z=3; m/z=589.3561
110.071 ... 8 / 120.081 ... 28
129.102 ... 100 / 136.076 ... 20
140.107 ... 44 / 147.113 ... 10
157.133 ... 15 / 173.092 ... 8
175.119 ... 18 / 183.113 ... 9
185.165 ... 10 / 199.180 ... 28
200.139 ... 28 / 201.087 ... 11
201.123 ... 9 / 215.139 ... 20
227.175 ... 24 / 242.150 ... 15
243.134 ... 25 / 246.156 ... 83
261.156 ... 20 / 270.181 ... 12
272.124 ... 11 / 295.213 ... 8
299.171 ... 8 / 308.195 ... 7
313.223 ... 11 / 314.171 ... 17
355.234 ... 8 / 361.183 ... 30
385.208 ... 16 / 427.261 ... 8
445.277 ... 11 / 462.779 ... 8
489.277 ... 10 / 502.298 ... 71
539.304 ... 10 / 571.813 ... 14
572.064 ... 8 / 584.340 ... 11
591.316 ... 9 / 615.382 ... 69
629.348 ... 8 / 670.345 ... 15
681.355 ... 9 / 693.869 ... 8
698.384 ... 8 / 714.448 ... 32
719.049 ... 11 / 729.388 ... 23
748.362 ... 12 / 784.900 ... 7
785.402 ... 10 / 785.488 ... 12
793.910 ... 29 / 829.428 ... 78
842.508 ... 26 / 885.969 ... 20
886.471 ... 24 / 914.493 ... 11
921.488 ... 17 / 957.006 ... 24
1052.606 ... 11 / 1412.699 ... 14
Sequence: ILLQSK[Propionyl]NAGAVIGK[Propionyl]GGK (strong, 85%)
Mass error: +0.2 ppm; Matched intensity: 36%; Measured neutral mass: 1765.046 Da
Assigned peaks:
110.071 ... 8 "unknown" / 120.081 ... 28 "unknown"
129.102 ... 100 "y1-18" / 136.076 ... 20 "unknown"
140.107 ... 44 "unknown" / 147.113 ... 10 "y1"
157.133 ... 15 "unknown" / 173.092 ... 8 "unknown"
175.119 ... 18 "unknown" / 183.113 ... 9 "unknown"
185.165 ... 10 "unknown" / 199.180 ... 28 "a2"
200.139 ... 28 "unknown" / 201.087 ... 11 "unknown"
201.123 ... 9 "unknown" / 215.139 ... 20 "unknown"
227.175 ... 24 "b2" / 242.150 ... 15 "unknown"
243.134 ... 25 "unknown" / 246.156 ... 83 "unknown"
261.156 ... 20 "y3" / 270.181 ... 12 "internal VIG"
272.124 ... 11 "unknown" / 295.213 ... 8 "unknown"
299.171 ... 8 "internal GK[Propionyl]G" / 308.195 ... 7 "y6^2+"
313.223 ... 11 "unknown" / 314.171 ... 17 "unknown"
355.234 ... 8 "internal LLQ" / 361.183 ... 30 "unknown"
385.208 ... 16 "unknown" / 427.261 ... 8 "b7^2+"
445.277 ... 11 "y4" / 462.779 ... 8 "b8^2+"
489.277 ... 10 "unknown" / 502.298 ... 71 "y5"
539.304 ... 10 "unknown" / 571.813 ... 14 "unknown"
572.064 ... 8 "unknown" / 584.340 ... 11 "unknown"
591.316 ... 9 "unknown" / 615.382 ... 69 "y6"
629.348 ... 8 "unknown" / 670.345 ... 15 "unknown"
681.355 ... 9 "unknown" / 693.869 ... 8 "unknown"
698.384 ... 8 "unknown" / 714.448 ... 32 "y7"
719.049 ... 11 "unknown" / 729.388 ... 23 "unknown"
748.362 ... 12 "unknown" / 784.900 ... 7 "unknown"
785.402 ... 10 "unknown" / 785.488 ... 12 "y8"
793.910 ... 29 "unknown" / 829.428 ... 78 "unknown"
842.508 ... 26 "y9" / 885.969 ... 20 "unknown"
886.471 ... 24 "unknown" / 914.493 ... 11 "unknown"
921.488 ... 17 "unknown" / 957.006 ... 24 "unknown"
1052.606 ... 11 "b10" / 1412.699 ... 14 "unknown"

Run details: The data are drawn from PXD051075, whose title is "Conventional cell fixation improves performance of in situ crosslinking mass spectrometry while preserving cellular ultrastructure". Species listed for the study: Escherichia coli and Homo sapiens. For digestion, trypsin was used. Instrument = Orbitrap Eclipse; fragmentation = HCD.